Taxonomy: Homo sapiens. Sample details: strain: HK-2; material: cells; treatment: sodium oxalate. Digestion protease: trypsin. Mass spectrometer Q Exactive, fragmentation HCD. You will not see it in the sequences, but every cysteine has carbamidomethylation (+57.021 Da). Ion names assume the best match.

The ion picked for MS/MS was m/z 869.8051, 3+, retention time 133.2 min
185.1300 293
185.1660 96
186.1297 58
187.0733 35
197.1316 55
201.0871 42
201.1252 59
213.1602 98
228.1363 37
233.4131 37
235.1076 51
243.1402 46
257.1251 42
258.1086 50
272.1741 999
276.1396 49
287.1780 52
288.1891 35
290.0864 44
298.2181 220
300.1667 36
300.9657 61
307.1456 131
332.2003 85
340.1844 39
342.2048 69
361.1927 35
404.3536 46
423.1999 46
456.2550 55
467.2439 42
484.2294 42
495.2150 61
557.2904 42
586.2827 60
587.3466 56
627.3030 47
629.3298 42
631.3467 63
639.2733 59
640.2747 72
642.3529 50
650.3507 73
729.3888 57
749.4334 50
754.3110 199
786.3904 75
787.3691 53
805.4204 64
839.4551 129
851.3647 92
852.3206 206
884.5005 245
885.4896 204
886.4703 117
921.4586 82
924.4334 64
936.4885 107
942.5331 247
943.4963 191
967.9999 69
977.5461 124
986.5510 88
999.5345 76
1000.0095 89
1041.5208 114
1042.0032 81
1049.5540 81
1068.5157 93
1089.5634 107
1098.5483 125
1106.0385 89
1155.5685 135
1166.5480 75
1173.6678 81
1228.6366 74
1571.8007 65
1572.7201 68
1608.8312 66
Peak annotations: y(2) 272.17, b(2) 185.13, b(3) 298.22, y(20) 2+ 1155.57, y(18) 2+ 1041.52, y(8) 1068.52, y(19) 2+ 1106.04, int ALF 332.20, y(7) 921.46, y(17) 2+ 968.00, int IVE 342.20, y(5) 629.33, int NAA 257.13
Candidate: AIIVEFAQQGLNAALFYENKDPR
Conf.: 90%
PTMs: none
Calculated mass: 2606.3493 Da
Precursor mass error: +16.9 ppm
Bonds covered: 9 of 22
Source protein: Eukaryotic translation initiation factor 5B (EIF5B, O60841)
Position in protein: 793-815
Observed mass: 2606.393 Da